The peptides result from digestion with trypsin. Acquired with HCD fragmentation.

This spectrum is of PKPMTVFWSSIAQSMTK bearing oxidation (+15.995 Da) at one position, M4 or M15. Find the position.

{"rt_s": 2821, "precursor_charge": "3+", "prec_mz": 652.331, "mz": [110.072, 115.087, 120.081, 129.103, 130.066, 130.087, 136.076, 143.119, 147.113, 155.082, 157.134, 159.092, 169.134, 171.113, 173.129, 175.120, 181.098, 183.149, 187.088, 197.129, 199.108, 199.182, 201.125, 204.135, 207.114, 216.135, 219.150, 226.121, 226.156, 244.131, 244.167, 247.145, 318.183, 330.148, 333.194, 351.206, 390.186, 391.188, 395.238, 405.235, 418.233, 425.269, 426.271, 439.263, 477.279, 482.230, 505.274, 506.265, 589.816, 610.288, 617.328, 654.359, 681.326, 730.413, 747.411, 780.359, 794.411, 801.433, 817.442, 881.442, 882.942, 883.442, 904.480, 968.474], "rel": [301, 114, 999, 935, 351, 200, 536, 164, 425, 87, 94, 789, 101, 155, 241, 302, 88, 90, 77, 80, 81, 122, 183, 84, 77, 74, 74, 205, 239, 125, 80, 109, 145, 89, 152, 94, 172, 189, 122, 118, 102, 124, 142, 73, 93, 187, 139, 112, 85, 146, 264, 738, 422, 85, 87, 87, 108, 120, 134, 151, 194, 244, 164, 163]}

Modification at M15 explains y4 at 482.230, b6 at 654.359 and y6 at 681.326; modification at M4 does not. The site turns out to be M15: PKPMTVFWSSIAQSM[Oxidation]TK.

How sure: 0.99
Annotated peaks: {"120.08": "F immonium", "129.10": "y1-H2O", "130.09": "y1-NH3", "147.11": "y1", "159.09": "W immonium", "226.16": "b2", "330.15": "internal PMT", "418.23": "y4-CH4SO", "482.23": "y4", "610.29": "y5", "617.33": "y6-CH4SO", "654.36": "b6", "681.33": "y6", "730.41": "y7-CH4SO", "794.41": "y7", "801.43": "b7", "817.44": "y8-CH4SO", "881.44": "y8", "904.48": "y9-CH4SO", "968.47": "y9"}